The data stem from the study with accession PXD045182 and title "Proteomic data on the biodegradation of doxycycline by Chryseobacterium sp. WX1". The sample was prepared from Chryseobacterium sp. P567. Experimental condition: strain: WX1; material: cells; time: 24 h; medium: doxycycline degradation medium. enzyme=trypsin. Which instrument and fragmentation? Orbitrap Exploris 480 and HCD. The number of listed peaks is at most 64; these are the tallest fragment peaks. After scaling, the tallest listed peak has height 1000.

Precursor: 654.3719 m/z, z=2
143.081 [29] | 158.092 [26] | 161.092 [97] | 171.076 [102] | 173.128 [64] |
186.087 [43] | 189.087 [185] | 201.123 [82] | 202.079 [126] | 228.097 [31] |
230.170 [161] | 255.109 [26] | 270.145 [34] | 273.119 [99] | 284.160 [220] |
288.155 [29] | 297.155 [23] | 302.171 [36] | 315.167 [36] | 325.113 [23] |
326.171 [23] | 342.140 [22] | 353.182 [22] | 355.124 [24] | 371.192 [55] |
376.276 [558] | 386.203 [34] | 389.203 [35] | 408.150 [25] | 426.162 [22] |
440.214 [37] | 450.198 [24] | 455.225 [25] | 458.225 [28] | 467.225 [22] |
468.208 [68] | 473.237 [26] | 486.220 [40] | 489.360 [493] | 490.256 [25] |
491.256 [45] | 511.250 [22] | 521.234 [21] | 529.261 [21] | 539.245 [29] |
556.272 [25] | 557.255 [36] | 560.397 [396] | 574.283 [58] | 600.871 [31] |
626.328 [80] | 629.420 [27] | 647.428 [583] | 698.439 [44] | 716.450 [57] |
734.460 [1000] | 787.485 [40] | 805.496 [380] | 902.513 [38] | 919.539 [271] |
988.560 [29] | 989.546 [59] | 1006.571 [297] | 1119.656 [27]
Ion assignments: y1 +K(tmt) at 376.276 | y2 +L at 489.360 | y3 +A at 560.397 | y4 +S at 647.428 | y5 +S at 734.460 | y6 +A at 805.496 | y7 +N at 919.539 | y8 +S at 1006.571 | y9 +L at 1119.656 | b2 +TS at 189.087 | b3 +L at 302.171 | b4 +S at 389.203 | b6 +NA at 574.283 | y4-H2O at 629.420 | y5-H2O at 716.450 | y6-H2O at 787.485 | y7-NH3 at 902.513 | y8-H2O at 988.560 | y8-NH3 at 989.546 | b2-H2O at 171.076 | b3-H2O at 284.160 | b4-H2O at 371.192 | b5-NH3 at 486.220 | b6-H2O at 556.272 | b6-NH3 at 557.255 | a2 at 161.092 | internal NA-CO at 158.092 | internal SL-CO at 173.128 | internal NA at 186.087 | internal SL at 201.123 | internal SNA-H2O at 255.109 | internal SLS-H2O at 270.145 | internal SNA at 273.119 | internal SLS at 288.155 | internal LSN-H2O at 297.155 | internal LSN at 315.167 | internal LSNA at 386.203 | cleaved tag at 230.170
Assignment: TSLSNASSALK(tmt), secure, 99%
Modifications: a TMT 6/10/11-plex tag on K11 | Theoretical neutral mass: 1306.7295 Da | Bonds covered: 9 of 10 | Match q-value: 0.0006 | From protein: Efflux RND transporter periplasmic adaptor subunit (EU348_05795, A0A411DK57) | Residues: 161-171 | Observed mass: 1306.729 Da | Residues the ladder does not order: T1-S2